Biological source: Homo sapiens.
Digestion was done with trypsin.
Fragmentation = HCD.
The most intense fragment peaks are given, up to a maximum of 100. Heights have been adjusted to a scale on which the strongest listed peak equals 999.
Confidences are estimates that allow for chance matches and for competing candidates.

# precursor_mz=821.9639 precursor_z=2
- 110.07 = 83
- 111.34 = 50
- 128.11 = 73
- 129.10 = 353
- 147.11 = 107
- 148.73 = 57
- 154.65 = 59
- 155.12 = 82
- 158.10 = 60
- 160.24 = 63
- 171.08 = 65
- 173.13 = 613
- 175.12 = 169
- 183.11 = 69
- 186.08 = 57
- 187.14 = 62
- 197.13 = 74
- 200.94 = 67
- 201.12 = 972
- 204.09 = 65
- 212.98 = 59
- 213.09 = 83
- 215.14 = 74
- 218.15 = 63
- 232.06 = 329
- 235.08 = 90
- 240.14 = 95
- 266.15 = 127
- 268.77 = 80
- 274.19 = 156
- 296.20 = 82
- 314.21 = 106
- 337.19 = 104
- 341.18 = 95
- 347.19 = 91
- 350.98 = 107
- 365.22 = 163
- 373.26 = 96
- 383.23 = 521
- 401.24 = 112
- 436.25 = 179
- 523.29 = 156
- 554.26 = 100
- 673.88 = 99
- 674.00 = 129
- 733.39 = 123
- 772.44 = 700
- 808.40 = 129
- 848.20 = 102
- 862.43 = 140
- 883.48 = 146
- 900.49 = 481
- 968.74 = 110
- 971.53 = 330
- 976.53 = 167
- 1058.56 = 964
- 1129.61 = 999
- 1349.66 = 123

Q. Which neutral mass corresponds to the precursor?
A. It is 1641.913 Da, since (m/z − 1.00728) × 2 gives that value.

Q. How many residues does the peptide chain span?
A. A total of 16 residues.

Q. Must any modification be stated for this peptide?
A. Nope.

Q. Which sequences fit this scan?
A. TVLSIASAQGNVEVVR [secure]

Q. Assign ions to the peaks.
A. 175.12 [y1] | 274.19 [y2] | 373.26 [y3] | 772.44 [y7] | 900.49 [y8] | 971.53 [y9] | 1058.56 [y10] | 1129.61 [y11] | 201.12 [b2] | 314.21 [b3] | 401.24 [b4] | 158.10 [y1-NH3] | 183.11 [b2-H2O] | 296.20 [b3-H2O] | 383.23 [b4-H2O] | 173.13 [a2]

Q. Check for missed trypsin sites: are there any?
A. The peptide contains none.

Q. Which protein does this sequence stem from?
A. Ankyrin repeat domain-containing protein 50 (ANKRD50, Q9ULJ7), residues 816 to 831.

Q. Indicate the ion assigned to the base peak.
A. The annotation at m/z 1129.61 is y11, which stands for the last 11 residues (ASAQGNVEVVR), charge 1+.

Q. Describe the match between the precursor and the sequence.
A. Since the calculated m/z is 821.9598, the error works out to +5.0 ppm.